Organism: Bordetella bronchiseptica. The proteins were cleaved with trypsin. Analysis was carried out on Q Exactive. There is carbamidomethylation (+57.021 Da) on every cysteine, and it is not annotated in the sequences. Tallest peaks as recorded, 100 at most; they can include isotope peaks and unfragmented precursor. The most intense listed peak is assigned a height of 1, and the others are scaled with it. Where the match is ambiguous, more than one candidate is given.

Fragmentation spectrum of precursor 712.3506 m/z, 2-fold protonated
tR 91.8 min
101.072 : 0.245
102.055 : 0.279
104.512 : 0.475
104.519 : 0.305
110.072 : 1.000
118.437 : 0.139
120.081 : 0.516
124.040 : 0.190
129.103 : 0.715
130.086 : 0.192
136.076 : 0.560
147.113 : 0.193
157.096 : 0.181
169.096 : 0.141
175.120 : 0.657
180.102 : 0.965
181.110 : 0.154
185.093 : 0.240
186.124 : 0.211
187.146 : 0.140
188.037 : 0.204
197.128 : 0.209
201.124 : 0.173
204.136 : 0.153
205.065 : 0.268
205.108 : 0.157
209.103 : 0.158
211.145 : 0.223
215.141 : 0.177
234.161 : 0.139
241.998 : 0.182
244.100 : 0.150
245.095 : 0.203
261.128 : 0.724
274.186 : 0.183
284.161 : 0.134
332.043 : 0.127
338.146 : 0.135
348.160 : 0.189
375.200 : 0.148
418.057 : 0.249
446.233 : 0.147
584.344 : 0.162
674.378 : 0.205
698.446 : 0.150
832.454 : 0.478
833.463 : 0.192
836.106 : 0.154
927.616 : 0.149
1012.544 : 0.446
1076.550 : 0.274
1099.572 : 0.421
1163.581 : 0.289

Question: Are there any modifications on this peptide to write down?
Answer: Yes, list oxidation on M2 and oxidation on M5.

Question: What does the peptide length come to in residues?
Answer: 13 residues in total.

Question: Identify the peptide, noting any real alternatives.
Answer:
* LM(+15.99)SPM(+15.99)SAEATVVR: 99%

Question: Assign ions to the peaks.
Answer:
102.055  imm. E
175.120  y1
197.128  b2-64
261.128  b2
274.186  y2
284.161  b3-64
348.160  b3
674.378  y6
832.454  y8
833.463  y8 M+1
1012.544  y10-64
1076.550  y10
1099.572  y11-64
1163.581  y11

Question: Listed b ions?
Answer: b2 and b3.

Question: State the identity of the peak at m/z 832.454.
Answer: The peak at m/z 832.454 is assigned to y8, which represents the last 8 residues (SAEATVVR), charge 1+.

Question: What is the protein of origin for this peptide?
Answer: Lon protease (lon_2, A0ABR4R9Y2), residues 282 to 294.

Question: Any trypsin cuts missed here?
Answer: No.